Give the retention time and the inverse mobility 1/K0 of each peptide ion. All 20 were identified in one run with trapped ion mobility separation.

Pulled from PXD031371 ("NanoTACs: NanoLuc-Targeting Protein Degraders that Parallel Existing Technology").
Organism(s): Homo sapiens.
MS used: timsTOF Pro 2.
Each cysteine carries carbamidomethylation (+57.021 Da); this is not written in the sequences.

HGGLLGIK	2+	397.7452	40.3	0.765
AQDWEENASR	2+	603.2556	38.0	0.874
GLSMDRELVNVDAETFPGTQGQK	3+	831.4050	86.4	1.034
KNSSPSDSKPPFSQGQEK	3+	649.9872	36.7	0.797
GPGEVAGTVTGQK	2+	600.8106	40.7	0.877
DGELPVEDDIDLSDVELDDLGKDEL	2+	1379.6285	111.3	1.341
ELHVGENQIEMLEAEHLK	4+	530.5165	79.0	0.818
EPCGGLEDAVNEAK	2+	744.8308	57.9	0.977
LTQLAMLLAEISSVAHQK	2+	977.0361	110.9	1.275
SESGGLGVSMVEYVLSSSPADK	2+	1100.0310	107.3	1.208
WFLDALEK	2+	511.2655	94.2	0.840
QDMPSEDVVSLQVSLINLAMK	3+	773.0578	112.7	1.019
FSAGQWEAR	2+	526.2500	52.9	0.822
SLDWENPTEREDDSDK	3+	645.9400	57.9	0.811
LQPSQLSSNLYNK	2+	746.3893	62.0	0.983
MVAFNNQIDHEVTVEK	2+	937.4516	67.2	1.129
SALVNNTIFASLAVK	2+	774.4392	97.0	1.040
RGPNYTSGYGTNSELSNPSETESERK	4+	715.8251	48.2	0.937
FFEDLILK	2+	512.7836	94.2	0.852
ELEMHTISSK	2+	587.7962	39.6	0.888